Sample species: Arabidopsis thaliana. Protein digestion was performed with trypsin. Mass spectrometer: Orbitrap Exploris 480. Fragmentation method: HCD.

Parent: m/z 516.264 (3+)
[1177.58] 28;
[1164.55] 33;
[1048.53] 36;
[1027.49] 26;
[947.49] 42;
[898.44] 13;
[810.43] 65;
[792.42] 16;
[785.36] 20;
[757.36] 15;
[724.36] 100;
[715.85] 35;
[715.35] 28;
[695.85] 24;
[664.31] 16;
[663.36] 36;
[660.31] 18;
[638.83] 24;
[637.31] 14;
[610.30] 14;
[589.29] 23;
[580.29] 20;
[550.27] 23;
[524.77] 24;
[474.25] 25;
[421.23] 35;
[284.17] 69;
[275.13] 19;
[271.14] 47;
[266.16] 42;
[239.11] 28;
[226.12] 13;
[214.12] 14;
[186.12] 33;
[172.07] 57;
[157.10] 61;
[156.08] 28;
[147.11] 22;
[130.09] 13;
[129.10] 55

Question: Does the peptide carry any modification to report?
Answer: No, there is none to report.

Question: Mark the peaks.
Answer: 724.36 y12++, 284.17 y2, 810.43 y6, 157.10 b2, 172.07 internal GN, 129.10 a2, 271.14 b3, 947.49 y7, 266.16 y2-H2O, 1048.53 y8, 663.36 y5, 421.23 y3, 715.85 y12-NH3++, 186.12 internal NV-CO, 715.35 y12-H2O++, 1177.58 y9, 239.11 internal TH, 474.25 y7++, 695.85 y11++, 524.77 y8++, 638.83 y10++, 589.29 y9++, 550.27 y4, 147.11 y1, 580.29 y9-H2O++, 275.13 internal HH, 792.42 y6-H2O, 214.12 internal NV, 130.09 y1-NH3

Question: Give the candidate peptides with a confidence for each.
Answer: VGNVETHFIEHHK (0.99)

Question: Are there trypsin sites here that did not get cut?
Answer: None.

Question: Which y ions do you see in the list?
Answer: y1, y2, y3, y4, y5, y6, y7, y8, y9, y10, y11 and y12.